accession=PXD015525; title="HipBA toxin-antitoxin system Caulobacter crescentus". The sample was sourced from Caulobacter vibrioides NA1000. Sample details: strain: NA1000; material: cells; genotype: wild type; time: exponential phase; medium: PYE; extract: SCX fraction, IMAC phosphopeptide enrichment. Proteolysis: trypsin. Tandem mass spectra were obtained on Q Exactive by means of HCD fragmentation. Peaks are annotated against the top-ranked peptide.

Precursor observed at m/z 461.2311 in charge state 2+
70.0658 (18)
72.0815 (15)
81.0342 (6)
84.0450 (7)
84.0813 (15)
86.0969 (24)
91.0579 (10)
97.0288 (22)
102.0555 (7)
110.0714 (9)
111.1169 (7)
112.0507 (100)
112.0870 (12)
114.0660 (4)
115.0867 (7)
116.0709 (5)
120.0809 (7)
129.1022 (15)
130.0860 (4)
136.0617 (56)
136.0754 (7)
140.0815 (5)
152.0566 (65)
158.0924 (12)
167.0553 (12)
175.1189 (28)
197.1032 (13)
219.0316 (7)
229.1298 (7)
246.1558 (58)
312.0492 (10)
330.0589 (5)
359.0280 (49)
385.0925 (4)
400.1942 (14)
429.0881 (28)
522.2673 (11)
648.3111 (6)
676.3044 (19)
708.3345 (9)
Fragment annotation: imm(E-H2O) 84.0450, imm(E) 102.0555, imm(R-NH3) 112.0870, imm(F) 120.0809, y1-NH3 158.0924, y1 175.1189, b2-NH3 197.1032, y2-NH3 229.1298, y2 246.1558, b4 400.1942, y4 522.2673, a6 648.3111, b6 676.3044, y6 708.3345
Candidates:
- GRADFEAR: almost certain, 99%
Modifications: none; Error: +1.3 ppm; Share of listed intensity explained: 29%; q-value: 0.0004; From protein: Methyltransferase (CCNA_02340, A0A0H3CA74); Location: 110-117; Species: Caulobacter vibrioides